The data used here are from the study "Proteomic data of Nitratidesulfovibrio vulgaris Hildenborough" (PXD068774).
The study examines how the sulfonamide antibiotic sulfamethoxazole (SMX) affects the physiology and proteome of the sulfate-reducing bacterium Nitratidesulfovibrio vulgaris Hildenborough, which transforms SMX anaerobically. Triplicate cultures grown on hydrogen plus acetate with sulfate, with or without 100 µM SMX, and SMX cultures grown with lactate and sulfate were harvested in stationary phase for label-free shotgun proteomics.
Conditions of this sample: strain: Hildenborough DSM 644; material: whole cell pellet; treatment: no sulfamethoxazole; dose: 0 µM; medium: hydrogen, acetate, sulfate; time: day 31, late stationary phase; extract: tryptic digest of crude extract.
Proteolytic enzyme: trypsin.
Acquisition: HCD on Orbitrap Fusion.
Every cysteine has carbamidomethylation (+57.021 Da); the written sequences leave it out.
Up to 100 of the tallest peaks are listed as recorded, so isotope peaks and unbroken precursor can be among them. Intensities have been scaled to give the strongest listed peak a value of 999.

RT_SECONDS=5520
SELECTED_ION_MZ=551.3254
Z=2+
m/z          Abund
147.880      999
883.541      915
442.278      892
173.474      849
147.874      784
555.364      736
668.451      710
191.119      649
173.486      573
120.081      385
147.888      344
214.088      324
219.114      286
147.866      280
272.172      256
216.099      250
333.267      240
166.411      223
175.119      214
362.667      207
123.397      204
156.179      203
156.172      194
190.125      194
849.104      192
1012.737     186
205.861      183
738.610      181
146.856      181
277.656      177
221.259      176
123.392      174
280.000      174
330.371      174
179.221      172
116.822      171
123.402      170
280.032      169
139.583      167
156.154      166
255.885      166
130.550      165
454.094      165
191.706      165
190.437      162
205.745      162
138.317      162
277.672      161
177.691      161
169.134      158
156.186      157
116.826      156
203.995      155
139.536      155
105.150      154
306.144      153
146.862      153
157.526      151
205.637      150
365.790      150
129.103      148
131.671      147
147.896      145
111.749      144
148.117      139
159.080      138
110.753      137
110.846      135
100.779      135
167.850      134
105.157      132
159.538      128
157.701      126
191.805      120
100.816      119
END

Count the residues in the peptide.
It contains 10 residues.

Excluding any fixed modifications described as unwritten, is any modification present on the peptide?
No modification to report.

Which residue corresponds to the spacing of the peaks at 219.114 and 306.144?
The gap is 87.030, which matches serine (S), residue mass 87.032.

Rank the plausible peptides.
AFSQLLGIPR
Confidence: almost certain

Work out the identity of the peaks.
120.081 Imm-F, 175.119 y1, 191.119 a2, 219.114 b2, 272.172 y2, 306.144 b3, 442.278 y4, 555.364 y5, 668.451 y6, 883.541 y8